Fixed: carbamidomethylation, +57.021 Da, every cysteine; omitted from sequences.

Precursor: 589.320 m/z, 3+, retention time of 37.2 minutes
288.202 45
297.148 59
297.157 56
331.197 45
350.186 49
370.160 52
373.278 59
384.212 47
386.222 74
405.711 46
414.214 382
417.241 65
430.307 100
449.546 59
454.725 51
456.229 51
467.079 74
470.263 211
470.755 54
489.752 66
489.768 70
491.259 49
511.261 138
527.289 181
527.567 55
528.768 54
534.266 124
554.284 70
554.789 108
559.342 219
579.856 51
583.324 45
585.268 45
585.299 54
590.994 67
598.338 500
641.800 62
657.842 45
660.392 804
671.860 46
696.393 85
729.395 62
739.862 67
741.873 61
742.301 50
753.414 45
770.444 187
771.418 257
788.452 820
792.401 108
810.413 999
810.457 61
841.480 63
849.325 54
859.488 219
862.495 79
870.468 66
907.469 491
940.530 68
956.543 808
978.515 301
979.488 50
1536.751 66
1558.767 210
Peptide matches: {"YLHLAPDPAQTEGLLK": "confident, 99%"}
Mods: none
Elemental formula: C81H128N20O24
Bond coverage: 9 of 15
Observed mass: 1764.938 Da
Peptide ends: one end was not made by the enzyme
Peak annotations:
288.202 45 unassigned
297.148 59 unassigned
297.157 56 int PAQ
331.197 45 unassigned
350.186 49 unassigned
370.160 52 unassigned
373.278 59 y3
384.212 47 unassigned
386.222 74 a3
405.711 46 b7²⁺
414.214 382 b3
417.241 65 unassigned
430.307 100 y4
449.546 59 unassigned
454.725 51 unassigned
456.229 51 unassigned
467.079 74 unassigned
470.263 211 y9-NH3²⁺
470.755 54 unassigned
489.752 66 b9²⁺
489.768 70 unassigned
491.259 49 unassigned
511.261 138 unassigned
527.289 181 unassigned
527.567 55 unassigned
528.768 54 unassigned
534.266 124 unassigned
554.284 70 unassigned
554.789 108 unassigned
559.342 219 y5
579.856 51 unassigned
583.324 45 prec-H2O³⁺
585.268 45 unassigned
585.299 54 unassigned
590.994 67 unassigned
598.338 500 b5
641.800 62 unassigned
657.842 45 unassigned
660.392 804 y6
671.860 46 unassigned
696.393 85 unassigned
729.395 62 unassigned
739.862 67 unassigned
741.873 61 unassigned
742.301 50 unassigned
753.414 45 unassigned
770.444 187 y7-H2O
771.418 257 y7-NH3
788.452 820 y7
792.401 108 b7-H2O
810.413 999 b7
810.457 61 unassigned
841.480 63 y8-H2O
849.325 54 unassigned
859.488 219 y8
862.495 79 unassigned
870.468 66 unassigned
907.469 491 b8
940.530 68 unassigned
956.543 808 y9
978.515 301 b9
979.488 50 unassigned
1536.751 66 unassigned
1558.767 210 unassigned

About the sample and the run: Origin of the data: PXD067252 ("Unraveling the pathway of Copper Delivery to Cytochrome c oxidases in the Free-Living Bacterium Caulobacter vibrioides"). Material from Caulobacter vibrioides NA1000 was analysed. Experimental condition: strain: NA1000; material: whole cells. Digested with trypsin. MS used: timsTOF Pro.